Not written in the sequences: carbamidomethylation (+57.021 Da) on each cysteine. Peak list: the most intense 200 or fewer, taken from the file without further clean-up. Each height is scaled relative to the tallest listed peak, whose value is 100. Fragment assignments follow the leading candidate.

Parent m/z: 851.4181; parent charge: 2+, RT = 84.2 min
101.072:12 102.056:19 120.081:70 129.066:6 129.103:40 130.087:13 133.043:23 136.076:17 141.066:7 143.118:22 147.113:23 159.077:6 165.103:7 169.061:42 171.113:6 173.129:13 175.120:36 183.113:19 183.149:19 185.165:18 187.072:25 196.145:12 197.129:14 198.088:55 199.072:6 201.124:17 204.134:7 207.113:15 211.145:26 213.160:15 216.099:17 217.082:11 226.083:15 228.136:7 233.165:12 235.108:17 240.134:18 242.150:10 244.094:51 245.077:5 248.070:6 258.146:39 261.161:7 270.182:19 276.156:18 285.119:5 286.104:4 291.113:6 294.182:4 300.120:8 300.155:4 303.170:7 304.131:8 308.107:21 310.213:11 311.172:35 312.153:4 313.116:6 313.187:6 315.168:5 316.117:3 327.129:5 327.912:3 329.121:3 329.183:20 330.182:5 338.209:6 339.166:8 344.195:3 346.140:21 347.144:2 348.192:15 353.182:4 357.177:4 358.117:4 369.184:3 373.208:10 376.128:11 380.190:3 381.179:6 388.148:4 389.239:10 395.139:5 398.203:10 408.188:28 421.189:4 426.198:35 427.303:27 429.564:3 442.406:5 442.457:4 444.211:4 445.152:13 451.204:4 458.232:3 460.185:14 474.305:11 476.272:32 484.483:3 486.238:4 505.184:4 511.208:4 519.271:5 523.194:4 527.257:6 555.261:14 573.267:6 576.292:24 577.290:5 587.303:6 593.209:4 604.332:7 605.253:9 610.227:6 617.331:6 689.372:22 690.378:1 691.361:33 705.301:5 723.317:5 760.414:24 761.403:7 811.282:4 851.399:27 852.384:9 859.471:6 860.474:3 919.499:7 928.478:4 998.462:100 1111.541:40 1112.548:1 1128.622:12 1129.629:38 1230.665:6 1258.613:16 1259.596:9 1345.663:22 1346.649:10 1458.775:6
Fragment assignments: 147.113: y1 +K, 276.156: y2 +E, 389.239: y3 +I, 476.272: y4 +S, 604.332: y5 +Q, 691.361: y6 +S, 426.198: y7(2+) +C, 998.462: y8 +F, 1111.541: y9 +I, 1258.613: y10 +F, 1345.663: y11 +S, 187.072: b2 +EG, 244.094: b3 +G, 357.177: b4 +L, 444.211: b5 +S, 129.103: y1-H2O, 130.087: y1-NH3, 258.146: y2-H2O, 587.303: y5-NH3, 169.061: b2-H2O, 226.083: b3-H2O, 339.166: b4-H2O, 573.267: b6-H2O, 102.056: a1, 159.077: a2, 216.099: a3, 329.183: a4, 228.136: internal GGL, 315.168: internal GGLS, 330.182: internal LSF-H2O, 348.192: internal LSF, 358.117: internal CSQ-H2O, 376.128: internal CSQ, 395.139: internal FCS, 421.189: internal IFC, 523.194: internal FCSQ, 101.072: imm. Q, 120.081: imm. F, 133.043: imm. C(cam), 1112.548: y9+i
Candidate: EGGLSFIFCSQSIEK, 0.99
PTMs: only the fixed ones; Precursor error: +8.0 ppm; Intensity explained: 43%; Backbone bonds with an ion: 13 of 14

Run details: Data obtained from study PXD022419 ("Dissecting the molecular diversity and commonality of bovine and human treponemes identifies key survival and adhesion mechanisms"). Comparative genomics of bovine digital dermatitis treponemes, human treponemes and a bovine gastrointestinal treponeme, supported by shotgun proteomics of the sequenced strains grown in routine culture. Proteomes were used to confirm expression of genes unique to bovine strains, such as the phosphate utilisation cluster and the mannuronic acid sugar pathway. Recorded for this sample: organism: Treponema sp. T19; material: cell pellet. Cleaved with trypsin. Source instrument: Q Exactive.